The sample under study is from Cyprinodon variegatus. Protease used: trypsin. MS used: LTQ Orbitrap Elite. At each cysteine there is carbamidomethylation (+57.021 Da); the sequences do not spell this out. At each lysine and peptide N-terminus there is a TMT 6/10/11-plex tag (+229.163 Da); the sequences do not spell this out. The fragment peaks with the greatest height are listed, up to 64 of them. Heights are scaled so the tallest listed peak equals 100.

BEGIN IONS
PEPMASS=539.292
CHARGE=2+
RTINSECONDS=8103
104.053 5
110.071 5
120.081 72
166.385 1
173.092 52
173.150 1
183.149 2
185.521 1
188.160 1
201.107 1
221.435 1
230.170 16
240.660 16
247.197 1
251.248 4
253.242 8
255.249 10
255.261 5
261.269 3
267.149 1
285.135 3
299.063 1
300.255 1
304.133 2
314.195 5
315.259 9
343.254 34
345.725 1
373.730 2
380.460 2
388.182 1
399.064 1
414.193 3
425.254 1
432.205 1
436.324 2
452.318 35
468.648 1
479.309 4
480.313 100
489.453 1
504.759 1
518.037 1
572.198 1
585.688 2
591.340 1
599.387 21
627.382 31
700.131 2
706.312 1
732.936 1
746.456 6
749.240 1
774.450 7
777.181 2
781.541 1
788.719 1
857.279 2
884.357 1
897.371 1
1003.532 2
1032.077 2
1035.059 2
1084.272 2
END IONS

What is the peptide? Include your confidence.
- LHFFMPG: 85%
- something else: 15%

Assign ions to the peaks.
[(104.053, "imm. M"), (110.071, "imm. H"), (120.081, "imm. F"), (173.092, "y2"), (230.170, "tag ion"), (285.135, "int(HF)"), (304.133, "y3"), (315.259, "a1"), (343.254, "b1"), (432.205, "int(HFF)"), (452.318, "a2"), (480.313, "b2"), (599.387, "a3"), (627.382, "b3"), (746.456, "a4"), (774.450, "b4")]

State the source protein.
Tubulin beta chain (A0A3Q2DHZ0), residues 263 to 269 (shared; other genes: 8).

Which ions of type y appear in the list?
y2 and y3.

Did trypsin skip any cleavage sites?
No site was missed.